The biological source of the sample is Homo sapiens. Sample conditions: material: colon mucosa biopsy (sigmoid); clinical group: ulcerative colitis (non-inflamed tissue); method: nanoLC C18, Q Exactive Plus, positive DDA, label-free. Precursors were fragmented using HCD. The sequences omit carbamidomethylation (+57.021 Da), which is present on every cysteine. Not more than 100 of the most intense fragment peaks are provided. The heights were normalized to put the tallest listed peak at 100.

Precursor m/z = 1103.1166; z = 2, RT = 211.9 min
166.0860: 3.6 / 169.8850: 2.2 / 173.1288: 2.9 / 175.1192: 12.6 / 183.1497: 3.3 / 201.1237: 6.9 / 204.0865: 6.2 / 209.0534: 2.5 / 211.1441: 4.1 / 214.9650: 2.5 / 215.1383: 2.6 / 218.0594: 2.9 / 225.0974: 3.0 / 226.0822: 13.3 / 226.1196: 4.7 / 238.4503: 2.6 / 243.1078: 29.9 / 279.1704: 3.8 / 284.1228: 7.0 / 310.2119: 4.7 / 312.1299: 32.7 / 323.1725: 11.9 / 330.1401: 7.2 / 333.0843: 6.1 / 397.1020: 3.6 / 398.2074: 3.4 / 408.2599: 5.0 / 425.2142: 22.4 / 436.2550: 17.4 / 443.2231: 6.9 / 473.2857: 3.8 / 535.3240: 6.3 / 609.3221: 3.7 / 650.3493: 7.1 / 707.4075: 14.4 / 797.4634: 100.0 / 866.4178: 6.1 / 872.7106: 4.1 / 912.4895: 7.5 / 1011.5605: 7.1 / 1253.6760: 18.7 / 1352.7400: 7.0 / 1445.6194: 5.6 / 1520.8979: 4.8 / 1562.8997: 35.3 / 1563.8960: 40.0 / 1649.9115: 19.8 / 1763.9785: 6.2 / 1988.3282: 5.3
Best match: NQSLLSPLVLEVDPNIQAVR
Reliability: secure, 99%
Alternative assignments: nothing close
Error: +1.0 ppm | Explained intensity: 72% | Backbone bonds with an ion: 12 of 19 | Source protein: Keratin, type II cytoskeletal 8 (KRT8, P05787) | Position in protein: 69-88 | Species: Homo sapiens | Observed mass: 2204.219 Da | Order taken from the database: N1-Q2, P7-L8, L10-E11, P14-I16, Q17-V19
Peak labels: 175.12: y1; 473.29: y4; 797.46: y7; 912.49: y8; 1011.56: y9; 1253.68: y11; 1352.74: y12; 1562.90: y14; 1649.91: y15; 243.11: b2; 330.14: b3; 443.22: b4; 225.10: b2-H2O; 226.08: b2-NH3; 312.13: b3-H2O; 425.21: b4-H2O; 173.13: internal SL-CO; 183.15: internal PL-CO; 201.12: internal SL; 211.14: internal PL; 310.21: internal PLV; 1563.90: y14 13C